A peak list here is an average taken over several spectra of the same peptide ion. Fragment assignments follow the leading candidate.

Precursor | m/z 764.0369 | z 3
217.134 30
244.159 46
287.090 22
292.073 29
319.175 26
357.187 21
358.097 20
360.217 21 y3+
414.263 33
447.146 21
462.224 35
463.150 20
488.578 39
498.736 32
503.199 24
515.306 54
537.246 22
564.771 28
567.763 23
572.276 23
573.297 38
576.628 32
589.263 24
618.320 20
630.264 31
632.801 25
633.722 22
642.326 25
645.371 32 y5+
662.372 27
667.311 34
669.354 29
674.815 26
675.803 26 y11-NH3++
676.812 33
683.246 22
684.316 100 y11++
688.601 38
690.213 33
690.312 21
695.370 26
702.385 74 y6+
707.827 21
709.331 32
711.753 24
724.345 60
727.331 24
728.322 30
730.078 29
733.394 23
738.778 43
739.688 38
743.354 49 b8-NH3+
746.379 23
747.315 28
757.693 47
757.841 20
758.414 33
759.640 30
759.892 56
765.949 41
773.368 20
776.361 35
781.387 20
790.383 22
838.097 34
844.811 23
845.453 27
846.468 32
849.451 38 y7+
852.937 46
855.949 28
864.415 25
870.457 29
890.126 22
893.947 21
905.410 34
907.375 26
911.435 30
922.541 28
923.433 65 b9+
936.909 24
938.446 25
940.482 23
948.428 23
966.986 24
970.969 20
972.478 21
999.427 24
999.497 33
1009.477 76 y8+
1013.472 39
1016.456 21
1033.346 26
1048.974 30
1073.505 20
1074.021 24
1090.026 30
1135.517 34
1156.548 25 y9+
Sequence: LINGSSSTYPNFC[Carbamidomethyl]FGWVNVK
Match confidence: 0.90
Elemental formula: C105H152N26O30S | Backbone bonds with an ion: 7 of 19 | Residues whose order the peaks leave open: L1-Y9, P10-N11, W16-V17, N18-K20

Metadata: Material from Zea mays was analysed. Fragmentation was done with CID.